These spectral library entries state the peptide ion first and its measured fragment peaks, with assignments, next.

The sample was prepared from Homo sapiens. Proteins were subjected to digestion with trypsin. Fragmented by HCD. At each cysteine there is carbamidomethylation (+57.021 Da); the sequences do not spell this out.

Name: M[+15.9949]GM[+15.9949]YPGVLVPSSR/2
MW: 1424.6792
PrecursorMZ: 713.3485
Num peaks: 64
120.081 42
129.102 92
130.086 45
136.076 52 Imm-Y
143.082 14
147.113 71
175.119 35 y1
185.165 17
186.123 16
187.071 15
197.128 14
199.180 17
200.139 57
201.124 24
204.134 14
205.064 17 b2
212.103 15
215.139 20
216.098 22
218.150 15
226.119 16
228.134 40
229.119 14
242.150 16
244.093 42
244.165 29
258.106 17
260.106 16
272.172 14
276.133 21
283.111 15
288.100 20 b3-CH4SO
288.203 16
325.187 21
352.099 60 b3
372.151 17
446.236 87 y4
487.168 19
529.275 16
545.306 18 y5
606.327 40
616.306 22
646.351 16
654.859 26
655.359 28
658.389 21 y6
660.378 16
681.352 18 precursor-CH4SO²⁺
681.863 16
711.411 35
715.440 15
815.464 20
872.472 14
894.448 14
911.531 100 y9
943.500 33
944.517 17
962.537 14
981.467 16
1038.488 17
1074.595 20 y10
1113.615 16
1195.550 14
1212.601 15
Match confidence: 99%

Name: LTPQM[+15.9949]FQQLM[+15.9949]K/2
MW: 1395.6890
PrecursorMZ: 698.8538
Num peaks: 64
120.079 11 Imm-F
129.100 26
130.084 8 y1-NH3
136.074 20
142.121 8
147.113 20 y1
152.107 5
165.102 7
175.119 9
181.096 4
185.092 5
187.144 22 a2
198.123 7
209.092 5
213.087 14
215.139 18 b2
226.118 34
230.150 5 y2-CH4SO
244.092 5
246.181 7
294.148 14 y2
308.105 7
341.218 6
345.248 5
355.234 21
373.153 10 PQM[+15.9949] internal
407.232 7 y3
416.288 6
426.306 5
454.303 22
472.277 8
514.256 11
527.788 11
534.254 6
535.296 6
543.261 5 y8²⁺
551.277 8
553.370 5
559.786 77 y9-CH4SO²⁺
574.268 7
583.272 8 y9-NH3²⁺
587.316 9
588.303 7
591.786 100 y9²⁺
620.295 5
642.309 6 y10²⁺
646.324 8 y5-NH3
663.343 6 y5
689.843 4 precursor-H2O²⁺
696.867 6
701.369 6
759.418 7
776.337 6 PQM[+15.9949]FQQ internal
810.414 11 y6
889.429 5
893.454 14 y7-CH4SO
922.476 8
957.448 14 y7
974.429 5
1027.504 9
1085.515 4 y8
1118.566 12 y9-CH4SO
1175.584 5
1182.564 12 y9
Match confidence: 99%